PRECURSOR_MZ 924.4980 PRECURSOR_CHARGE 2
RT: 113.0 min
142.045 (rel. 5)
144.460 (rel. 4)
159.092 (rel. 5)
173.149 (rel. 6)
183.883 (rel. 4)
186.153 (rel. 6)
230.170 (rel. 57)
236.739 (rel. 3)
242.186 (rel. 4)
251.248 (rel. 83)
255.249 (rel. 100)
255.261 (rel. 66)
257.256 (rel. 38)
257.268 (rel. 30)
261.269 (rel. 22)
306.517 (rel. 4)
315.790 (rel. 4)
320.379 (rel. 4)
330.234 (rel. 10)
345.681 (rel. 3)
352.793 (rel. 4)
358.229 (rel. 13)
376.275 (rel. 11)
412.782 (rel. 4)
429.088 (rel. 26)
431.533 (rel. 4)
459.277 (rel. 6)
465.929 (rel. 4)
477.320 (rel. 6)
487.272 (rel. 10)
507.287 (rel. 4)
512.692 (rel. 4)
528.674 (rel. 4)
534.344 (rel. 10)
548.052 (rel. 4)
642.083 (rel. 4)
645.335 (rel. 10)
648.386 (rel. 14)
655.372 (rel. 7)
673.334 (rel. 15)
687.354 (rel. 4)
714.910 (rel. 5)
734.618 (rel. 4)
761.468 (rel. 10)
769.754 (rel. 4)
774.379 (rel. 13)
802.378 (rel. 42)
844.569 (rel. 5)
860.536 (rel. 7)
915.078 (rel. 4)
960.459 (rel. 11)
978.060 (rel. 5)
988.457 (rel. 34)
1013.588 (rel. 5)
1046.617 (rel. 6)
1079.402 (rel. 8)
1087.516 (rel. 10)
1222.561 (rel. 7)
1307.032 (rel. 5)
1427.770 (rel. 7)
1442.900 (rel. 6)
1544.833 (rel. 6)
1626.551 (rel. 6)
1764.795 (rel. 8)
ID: (tmt)-QEGEEWVLNGTK(tmt) (firm)
Modified residues: a TMT 6/10/11-plex tag on the N-terminus and a TMT 6/10/11-plex tag on K12
Mass error: -0.9 ppm
Explained intensity: 36%
Bond coverage: 10 of 11
Residues whose order the peaks leave open: G3-E4
Peak assignments:
| m/z | ion |
|---|---|
| 159.092 | imm W |
| 230.170 | tag ion |
| 330.234 | a1 |
| 358.229 | b1 |
| 376.275 | y1 |
| 459.277 | a2 |
| 477.320 | y2 |
| 487.272 | b2 |
| 534.344 | y3 |
| 645.335 | a4 |
| 648.386 | y4 |
| 673.334 | b4 |
| 761.468 | y5 |
| 774.379 | a5 |
| 802.378 | b5 |
| 860.536 | y6 |
| 960.459 | a6 |
| 988.457 | b6 |
| 1046.617 | y7 |
| 1087.516 | b7 |

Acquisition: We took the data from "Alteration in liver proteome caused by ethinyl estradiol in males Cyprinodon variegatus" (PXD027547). The sample under study is from Cyprinodon variegatus. Recorded for this sample: run type: fraction series; material: liver; sex: male; TMT mix: 5 ethinyl estradiol 100 ng/L pools and 5 solvent control (DMSO) pools; time: 7 days exposure. Proteins were subjected to digestion with trypsin. Instrument of acquisition: LTQ Orbitrap Elite.